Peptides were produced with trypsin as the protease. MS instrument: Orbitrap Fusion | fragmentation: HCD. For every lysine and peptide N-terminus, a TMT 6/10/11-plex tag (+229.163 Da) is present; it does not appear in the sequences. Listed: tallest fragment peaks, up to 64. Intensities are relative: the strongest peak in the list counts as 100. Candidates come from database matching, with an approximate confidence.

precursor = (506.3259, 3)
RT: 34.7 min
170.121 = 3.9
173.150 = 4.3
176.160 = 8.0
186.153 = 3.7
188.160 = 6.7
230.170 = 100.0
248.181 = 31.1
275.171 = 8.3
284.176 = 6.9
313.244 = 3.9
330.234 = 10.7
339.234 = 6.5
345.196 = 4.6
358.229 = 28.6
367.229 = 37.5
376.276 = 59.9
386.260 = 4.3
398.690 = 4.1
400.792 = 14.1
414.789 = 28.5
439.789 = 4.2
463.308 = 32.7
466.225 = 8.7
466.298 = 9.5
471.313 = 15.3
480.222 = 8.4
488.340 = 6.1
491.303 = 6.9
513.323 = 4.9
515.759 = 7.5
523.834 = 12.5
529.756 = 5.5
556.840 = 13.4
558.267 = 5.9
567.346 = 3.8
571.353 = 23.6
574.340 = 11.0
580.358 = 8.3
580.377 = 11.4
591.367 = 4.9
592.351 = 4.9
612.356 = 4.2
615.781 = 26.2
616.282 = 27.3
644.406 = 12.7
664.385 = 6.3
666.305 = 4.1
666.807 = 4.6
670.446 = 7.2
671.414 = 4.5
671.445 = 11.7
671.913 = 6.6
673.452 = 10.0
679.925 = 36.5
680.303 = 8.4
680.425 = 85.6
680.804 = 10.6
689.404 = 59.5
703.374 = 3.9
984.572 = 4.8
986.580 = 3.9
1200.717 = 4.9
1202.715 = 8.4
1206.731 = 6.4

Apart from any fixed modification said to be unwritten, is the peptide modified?
None to report.

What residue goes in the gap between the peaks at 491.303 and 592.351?
The gap equals 101.048 and corresponds to threonine (T), which has a residue mass of 101.048.

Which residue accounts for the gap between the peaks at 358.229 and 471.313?
They sit 113.084 apart, and that matches leucine or isoleucine (L/I) (residue mass 113.084).

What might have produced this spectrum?
QLKPTDK (prob. 99%)

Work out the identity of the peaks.
376.276 is y1 | 491.303 is y2 | 592.351 is y3 | 689.404 is y4 | 523.834 is y5(2+) | 580.377 is y6(2+) | 358.229 is b1 | 471.313 is b2 | 414.789 is b3(2+) | 571.353 is b6(2+) | 574.340 is y3-H2O | 330.234 is a1 | 230.170 is whole tag